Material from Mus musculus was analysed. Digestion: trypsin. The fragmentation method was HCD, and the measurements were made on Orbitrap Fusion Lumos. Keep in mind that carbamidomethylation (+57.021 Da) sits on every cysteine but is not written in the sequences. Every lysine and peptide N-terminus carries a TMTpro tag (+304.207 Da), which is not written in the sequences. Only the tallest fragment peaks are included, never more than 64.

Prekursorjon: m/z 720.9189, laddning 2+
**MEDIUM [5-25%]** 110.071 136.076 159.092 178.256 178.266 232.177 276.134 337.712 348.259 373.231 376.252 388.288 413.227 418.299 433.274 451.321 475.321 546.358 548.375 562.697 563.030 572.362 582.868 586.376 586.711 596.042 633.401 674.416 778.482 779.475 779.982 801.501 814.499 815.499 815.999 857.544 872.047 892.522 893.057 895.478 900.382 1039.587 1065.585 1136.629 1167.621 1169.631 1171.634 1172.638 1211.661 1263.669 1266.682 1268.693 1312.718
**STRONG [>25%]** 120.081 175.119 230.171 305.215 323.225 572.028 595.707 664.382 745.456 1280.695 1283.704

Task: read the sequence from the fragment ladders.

The precursor m/z of 720.9189 at charge 2+ translates to a neutral mass of 1439.823 Da.

We read the y series from the C-terminus, starting from water plus a proton (19.018):
y1 175.119: +156.101 = R
y ion 895.478: +720.359 = a stretch that the mass alone does not identify
y ion 1065.585: +170.107 = a gap that may be A + V, or G + L/I (this step gives no order)
Delta mass, final y ion to intact peptide (MH+): 375.25 = A with the terminal +304.21

In the b series, reading runs from the N-terminus and begins at a proton (1.007):
b1 376.252: +375.245 = A with the terminal +304.21
b2 433.274: +57.022 = G
b3 546.358: +113.084 = L/I
b4 674.416: +128.058 = Q
b5 745.456: +71.040 = A
b6 892.522: +147.066 = F
b7 1039.587: +147.065 = F
End of the b ladder to MH+ - H2O: 383.23 = a stretch that the mass alone does not identify

From b 1039.587, y 175.119 and the neutral mass: 227.13 = a gap that may be A + R, or L/I + N, or Q + V (this step gives no order)

That gives AGLQAFF<227.13>R; these steps do not settle the rest. Any L could be I.

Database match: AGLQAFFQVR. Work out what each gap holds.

The gap of 227.13 is QV, calculated 227.127.
Whole peptide: calculated 1439.821 Da, measured 1439.823.

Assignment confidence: almost certain, 99%
Fragment annotation: imm(F) 120.081 | y1 175.119 | cleaved tag 305.215 | a1 348.259 | b1 376.252 | b2 433.274 | b3 546.358 | b4 674.416 | b5 745.456 | b6 892.522 | y7 895.478 | b7 1039.587 | y9 1065.585